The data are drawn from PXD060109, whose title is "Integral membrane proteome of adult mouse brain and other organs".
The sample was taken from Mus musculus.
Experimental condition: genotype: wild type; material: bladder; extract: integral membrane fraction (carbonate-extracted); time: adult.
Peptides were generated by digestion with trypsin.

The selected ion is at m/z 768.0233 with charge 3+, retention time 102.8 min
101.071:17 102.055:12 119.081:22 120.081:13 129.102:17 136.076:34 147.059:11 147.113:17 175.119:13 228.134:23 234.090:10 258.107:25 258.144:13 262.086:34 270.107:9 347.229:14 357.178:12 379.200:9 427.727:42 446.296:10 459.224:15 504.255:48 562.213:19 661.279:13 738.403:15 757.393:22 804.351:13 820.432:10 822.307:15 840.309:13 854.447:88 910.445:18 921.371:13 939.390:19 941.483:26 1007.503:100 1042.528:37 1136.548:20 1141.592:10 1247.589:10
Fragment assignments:
y9+	1007.503
y9++	504.255
imm. Y	136.076
y10+	1136.548
PGDYE internal	562.213
b9+	939.390
y8+	910.445
y1-H2O+	129.102
imm. Q	101.071
y1+	147.113
y6+	738.403
b8-H2O+	822.307
y3+	347.229
b9-H2O+	921.371
PGDYEV internal	661.279
VQE internal	357.178
imm. E	102.055
y4+	446.296
y11-NH3+	1247.589
PGD internal	270.107
Candidates, best first:
1. DGSC[Propionamide]GVSYVVQEPGDYEVSIK (prob. 0.35)
2. another sequence or form (prob. 0.65)
Observed mass: 2301.048 Da